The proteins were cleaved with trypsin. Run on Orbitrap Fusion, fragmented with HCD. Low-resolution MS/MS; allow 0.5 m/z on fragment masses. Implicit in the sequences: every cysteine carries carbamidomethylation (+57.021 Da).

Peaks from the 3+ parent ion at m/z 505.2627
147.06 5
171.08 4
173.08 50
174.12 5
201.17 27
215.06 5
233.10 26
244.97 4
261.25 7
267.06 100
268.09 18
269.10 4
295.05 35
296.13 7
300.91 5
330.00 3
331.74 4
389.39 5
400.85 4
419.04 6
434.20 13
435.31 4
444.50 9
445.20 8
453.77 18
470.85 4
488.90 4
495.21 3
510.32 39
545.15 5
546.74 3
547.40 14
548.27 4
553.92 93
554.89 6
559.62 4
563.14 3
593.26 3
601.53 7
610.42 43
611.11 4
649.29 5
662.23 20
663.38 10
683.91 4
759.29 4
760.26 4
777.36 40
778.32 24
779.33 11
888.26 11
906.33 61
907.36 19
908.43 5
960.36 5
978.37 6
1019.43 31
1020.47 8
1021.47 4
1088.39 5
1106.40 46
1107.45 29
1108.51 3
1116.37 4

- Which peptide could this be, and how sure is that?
  FFISLEDDLMRK, probability 0.99

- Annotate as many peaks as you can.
  147.06 y1; 267.06 a2; 295.05 b2; 331.74 y5(2+); 434.20 y3; 435.31 y3 iso1; 445.20 y7-NH3(2+) or y7-H2O(2+); 453.77 y7(2+); 495.21 b4; 510.32 y8(2+); 547.40 y4; 548.27 y4 iso1; 553.92 y9(2+); 610.42 y10(2+); 662.23 y5; 663.38 y5 iso1; 683.91 y11(2+); 759.29 y6-H2O; 777.36 y6; 778.32 y6 iso1; 906.33 y7; 907.36 y7 iso1; 1019.43 y8; 1020.47 y8 iso1; 1106.40 y9; 1107.45 y9 iso1

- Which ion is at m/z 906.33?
  The peak at m/z 906.33 is the ion y7, which here means the last 7 residues (EDDLMRK), charge 1+.